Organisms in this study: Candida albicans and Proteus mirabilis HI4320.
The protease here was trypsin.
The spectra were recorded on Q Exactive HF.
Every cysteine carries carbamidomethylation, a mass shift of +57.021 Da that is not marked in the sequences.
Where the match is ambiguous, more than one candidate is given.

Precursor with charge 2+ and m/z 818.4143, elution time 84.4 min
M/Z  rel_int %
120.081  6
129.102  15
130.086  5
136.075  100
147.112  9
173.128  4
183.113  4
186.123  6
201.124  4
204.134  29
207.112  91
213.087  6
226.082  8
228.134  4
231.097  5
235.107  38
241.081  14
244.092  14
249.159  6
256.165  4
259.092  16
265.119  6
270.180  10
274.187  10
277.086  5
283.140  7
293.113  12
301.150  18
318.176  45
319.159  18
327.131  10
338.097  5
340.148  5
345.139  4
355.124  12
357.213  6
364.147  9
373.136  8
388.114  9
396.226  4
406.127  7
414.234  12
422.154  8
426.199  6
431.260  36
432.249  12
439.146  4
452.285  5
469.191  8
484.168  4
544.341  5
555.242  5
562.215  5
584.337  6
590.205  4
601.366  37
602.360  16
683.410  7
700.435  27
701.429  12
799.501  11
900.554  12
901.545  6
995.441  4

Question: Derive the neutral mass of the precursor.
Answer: 1634.814 Da, obtained as 2 × (m/z − 1.00728).

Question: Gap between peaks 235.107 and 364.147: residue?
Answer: Gap 129.040: glutamate (E), residue mass 129.043.

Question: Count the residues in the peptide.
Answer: The peptide is 15 residues long.

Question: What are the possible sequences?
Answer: AYEENETVVGIINGK (0.99)

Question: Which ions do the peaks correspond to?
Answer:
ion	m/z
y1	147.112
y2	204.134
y3	318.176
y4	431.260
y5	544.341
y6	601.366
y7	700.435
y8	799.501
y9	900.554
b2	235.107
b3	364.147
y1-H2O	129.102
y1-NH3	130.086
y2-H2O	186.123
y3-NH3	301.150
y4-NH3	414.234
y6-NH3	584.337
y7-NH3	683.410
b5-NH3	590.205
a2	207.112
int. TV-CO	173.128
int. TV-H2O	183.113
int. TV	201.124
int. ET-H2O	213.087
int. EN-H2O	226.082
int. IN	228.134
int. ET	231.097
int. EE-H2O	241.081
int. EN	244.092
int. VVG	256.165
int. EE	259.092
int. YE-CO	265.119
int. VGI	270.180
int. YE	293.113
int. NET-H2O	327.131
int. NET	345.139
int. EEN-H2O	355.124
int. TVVG	357.213
int. EEN	373.136
int. YEE	422.154
imm(Y)	136.075

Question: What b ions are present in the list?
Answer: b2 and b3.